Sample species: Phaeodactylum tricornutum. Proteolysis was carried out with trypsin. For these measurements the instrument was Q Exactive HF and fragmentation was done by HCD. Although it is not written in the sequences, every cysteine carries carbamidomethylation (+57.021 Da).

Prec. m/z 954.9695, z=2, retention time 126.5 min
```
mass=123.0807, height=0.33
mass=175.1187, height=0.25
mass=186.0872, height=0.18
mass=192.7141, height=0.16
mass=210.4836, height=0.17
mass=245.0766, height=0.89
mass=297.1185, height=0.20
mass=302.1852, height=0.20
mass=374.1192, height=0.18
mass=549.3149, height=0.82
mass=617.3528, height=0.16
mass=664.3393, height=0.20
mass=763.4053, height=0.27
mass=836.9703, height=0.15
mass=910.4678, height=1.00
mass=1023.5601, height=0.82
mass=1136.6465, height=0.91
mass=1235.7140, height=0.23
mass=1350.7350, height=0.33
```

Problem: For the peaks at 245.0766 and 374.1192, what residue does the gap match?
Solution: The spacing of 129.0426 matches glutamate (E), whose residue mass is 129.0426.

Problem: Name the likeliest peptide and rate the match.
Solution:
1) DEEGQDVLLFVDNIFR (almost certain)

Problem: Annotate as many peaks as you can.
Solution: y1 175.1187; y4 549.3149; y5 664.3393; y6 763.4053; y7 910.4678; y8 1023.5601; y9 1136.6465; y10 1235.7140; y11 1350.7350; b2 245.0766; b3 374.1192; internal GQ 186.0872

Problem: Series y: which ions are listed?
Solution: y1, y4, y5, y6, y7, y8, y9, y10 and y11.

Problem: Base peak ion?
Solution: The m/z 910.4678 peak is y7, meaning the last 7 residues (FVDNIFR), charge 1+.